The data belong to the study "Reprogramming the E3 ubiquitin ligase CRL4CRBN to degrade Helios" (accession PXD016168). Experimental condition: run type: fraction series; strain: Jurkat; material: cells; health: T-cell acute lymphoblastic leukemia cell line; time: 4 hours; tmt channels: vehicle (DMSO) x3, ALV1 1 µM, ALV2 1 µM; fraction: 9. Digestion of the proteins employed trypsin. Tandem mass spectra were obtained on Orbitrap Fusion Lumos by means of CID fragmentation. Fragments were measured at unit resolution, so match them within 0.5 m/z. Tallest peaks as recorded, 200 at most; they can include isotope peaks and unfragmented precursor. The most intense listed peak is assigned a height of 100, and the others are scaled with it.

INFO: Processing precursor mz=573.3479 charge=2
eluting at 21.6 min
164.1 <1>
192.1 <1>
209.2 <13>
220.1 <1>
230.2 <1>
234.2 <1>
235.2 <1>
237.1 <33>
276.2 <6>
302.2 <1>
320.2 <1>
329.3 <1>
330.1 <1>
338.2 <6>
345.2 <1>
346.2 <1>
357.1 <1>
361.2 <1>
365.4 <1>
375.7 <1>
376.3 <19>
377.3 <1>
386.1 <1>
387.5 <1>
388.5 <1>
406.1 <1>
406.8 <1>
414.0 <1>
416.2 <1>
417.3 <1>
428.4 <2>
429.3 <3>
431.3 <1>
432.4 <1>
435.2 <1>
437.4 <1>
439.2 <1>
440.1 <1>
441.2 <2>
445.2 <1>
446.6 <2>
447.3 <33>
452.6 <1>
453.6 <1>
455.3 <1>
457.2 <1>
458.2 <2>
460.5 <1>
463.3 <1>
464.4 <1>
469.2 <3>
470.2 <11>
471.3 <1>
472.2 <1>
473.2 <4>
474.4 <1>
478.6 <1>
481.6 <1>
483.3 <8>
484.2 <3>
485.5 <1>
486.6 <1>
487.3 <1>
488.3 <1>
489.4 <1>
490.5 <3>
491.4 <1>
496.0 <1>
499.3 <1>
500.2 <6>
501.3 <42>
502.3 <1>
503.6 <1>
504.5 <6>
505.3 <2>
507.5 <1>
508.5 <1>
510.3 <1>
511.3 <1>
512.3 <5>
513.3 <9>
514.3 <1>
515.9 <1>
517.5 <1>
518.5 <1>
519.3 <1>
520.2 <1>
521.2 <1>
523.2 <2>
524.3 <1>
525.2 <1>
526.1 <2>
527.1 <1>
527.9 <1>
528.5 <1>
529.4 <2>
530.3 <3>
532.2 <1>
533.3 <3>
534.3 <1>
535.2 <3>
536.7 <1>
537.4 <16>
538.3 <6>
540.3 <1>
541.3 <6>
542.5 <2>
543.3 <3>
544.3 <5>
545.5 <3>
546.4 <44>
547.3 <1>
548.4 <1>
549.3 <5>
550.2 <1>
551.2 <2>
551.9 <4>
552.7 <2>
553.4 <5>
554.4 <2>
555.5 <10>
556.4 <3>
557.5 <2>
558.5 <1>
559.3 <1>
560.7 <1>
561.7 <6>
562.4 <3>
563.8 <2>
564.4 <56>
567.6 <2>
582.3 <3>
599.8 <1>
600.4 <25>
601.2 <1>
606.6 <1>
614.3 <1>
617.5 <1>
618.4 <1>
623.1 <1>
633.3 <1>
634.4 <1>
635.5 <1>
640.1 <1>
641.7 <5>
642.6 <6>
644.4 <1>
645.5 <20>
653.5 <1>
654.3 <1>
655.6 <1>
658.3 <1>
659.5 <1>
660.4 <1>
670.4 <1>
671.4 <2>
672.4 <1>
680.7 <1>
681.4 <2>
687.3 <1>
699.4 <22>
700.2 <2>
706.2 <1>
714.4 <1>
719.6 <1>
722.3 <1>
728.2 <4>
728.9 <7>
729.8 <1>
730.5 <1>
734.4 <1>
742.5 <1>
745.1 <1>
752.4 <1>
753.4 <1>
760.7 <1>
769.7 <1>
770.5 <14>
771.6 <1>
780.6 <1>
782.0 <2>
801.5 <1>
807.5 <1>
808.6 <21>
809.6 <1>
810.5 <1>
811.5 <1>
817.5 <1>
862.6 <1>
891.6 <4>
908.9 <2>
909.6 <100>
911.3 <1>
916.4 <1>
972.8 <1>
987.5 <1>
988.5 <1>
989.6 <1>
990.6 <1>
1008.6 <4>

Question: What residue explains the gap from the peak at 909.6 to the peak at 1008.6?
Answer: It works out to 99.0, which fits valine (V) (residue mass 99.1).

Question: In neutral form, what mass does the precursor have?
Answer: The expression (m/z − 1.00728) × 2 evaluates to 1144.681 Da.

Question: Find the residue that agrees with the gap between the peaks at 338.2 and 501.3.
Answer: The peaks are 163.1 apart, matching tyrosine (Y) with residue mass 163.1.

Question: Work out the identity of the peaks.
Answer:
376.3	y1 +K(+229.16)
447.3	y2 +A
546.4	y3 +V
645.5	y4 +V
808.6	y5 +Y
909.6	y6 +T
1008.6	y7 +V
237.1	b2 +HV
338.2	b3 +T
501.3	b4 +Y
600.4	b5 +V
699.4	b6 +V
770.5	b7 +A
429.3	y2-H2O
891.6	y6-H2O
483.3	b4-H2O
582.3	b5-H2O
681.4	b6-H2O
209.2	a2
671.4	a6
564.4	prec-H2O²⁺
377.3	y1 iso1
484.2	b4-H2O iso1
502.3	b4 iso1
547.3	y3 iso1
601.2	b5 iso1
771.6	b7 iso1
809.6	y5 iso1

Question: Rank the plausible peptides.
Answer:
  HVTYVVAK(+229.16) 99%

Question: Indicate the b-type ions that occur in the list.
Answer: b2, b3, b4, b5, b6 and b7.

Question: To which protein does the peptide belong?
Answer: pre-rRNA 2'-O-ribose RNA methyltransferase FTSJ3 (FTSJ3, Q8IY81), residues 797 to 804.

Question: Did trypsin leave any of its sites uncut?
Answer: No.